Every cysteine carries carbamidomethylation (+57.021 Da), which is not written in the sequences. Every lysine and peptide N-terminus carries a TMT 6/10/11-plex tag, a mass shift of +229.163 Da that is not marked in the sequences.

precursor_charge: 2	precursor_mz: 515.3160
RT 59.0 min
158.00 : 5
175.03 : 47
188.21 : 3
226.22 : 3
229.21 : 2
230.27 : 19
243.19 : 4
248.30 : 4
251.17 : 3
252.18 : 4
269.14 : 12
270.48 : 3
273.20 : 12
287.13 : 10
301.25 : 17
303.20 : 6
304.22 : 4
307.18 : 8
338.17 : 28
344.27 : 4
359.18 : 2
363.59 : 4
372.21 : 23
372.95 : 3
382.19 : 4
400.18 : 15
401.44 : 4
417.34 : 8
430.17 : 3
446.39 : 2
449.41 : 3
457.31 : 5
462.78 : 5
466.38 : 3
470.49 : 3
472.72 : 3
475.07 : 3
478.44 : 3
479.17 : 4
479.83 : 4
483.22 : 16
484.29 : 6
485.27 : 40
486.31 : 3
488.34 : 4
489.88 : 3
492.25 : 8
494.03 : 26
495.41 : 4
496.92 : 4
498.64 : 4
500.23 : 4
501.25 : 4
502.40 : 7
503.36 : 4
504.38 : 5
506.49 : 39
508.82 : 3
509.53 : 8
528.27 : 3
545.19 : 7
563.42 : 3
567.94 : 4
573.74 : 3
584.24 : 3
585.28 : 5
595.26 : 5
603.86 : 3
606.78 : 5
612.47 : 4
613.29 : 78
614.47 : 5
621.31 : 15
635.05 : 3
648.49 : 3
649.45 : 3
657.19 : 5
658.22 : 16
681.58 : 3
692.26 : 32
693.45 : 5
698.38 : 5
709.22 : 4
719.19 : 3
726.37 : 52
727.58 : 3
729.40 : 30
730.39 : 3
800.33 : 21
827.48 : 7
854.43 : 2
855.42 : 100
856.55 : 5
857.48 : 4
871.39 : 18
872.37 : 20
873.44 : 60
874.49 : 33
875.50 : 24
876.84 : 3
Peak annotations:
m/z 175.03: y1
m/z 545.19: y4
m/z 658.22: y5
m/z 729.40: y6
m/z 301.25: b1
m/z 372.21: b2
m/z 485.27: b3
m/z 613.29: b4
m/z 726.37: b5
m/z 855.42: b6
m/z 158.00: y1-NH3
m/z 287.13: y2-NH3
m/z 400.18: y3-NH3
m/z 595.26: b4-H2O
m/z 457.31: a3
m/z 273.20: a1 or y4^2
m/z 506.49: precursor-H2O^2
m/z 486.31: b3+i
m/z 614.47: b4+i
m/z 730.39: y6+i
m/z 856.55: b6+i
Proposed peptide: AAIQIER, likely; or AALQIER, long shot
The sequence fits with Ile and with Leu.
Precursor neutral mass: 1028.617 Da

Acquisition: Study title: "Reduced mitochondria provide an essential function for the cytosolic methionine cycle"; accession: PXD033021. Origin (species): Paratrimastix pyriformis. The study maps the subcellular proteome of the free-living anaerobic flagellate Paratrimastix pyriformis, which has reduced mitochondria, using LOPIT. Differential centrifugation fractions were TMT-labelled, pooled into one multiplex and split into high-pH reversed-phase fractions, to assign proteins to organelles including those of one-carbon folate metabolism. Differential centrifugation fractions (9 pellets plus cytosol); SP3 trypsin digestion; TMT10plex labelling; pooled and high-pH reversed-phase fractionated into 8 fractions; nanoLC on 50 cm EASY-Spray column, Orbitrap Fusion SPS-MS3. Experimental condition: material: cells; tmt channels: differential centrifugation subcellular fractions (LOPIT). Peptides were produced with trypsin as the protease. Instrument = Orbitrap Fusion; fragmentation = CID. Fragment masses are of low resolution, good to about 0.5 m/z.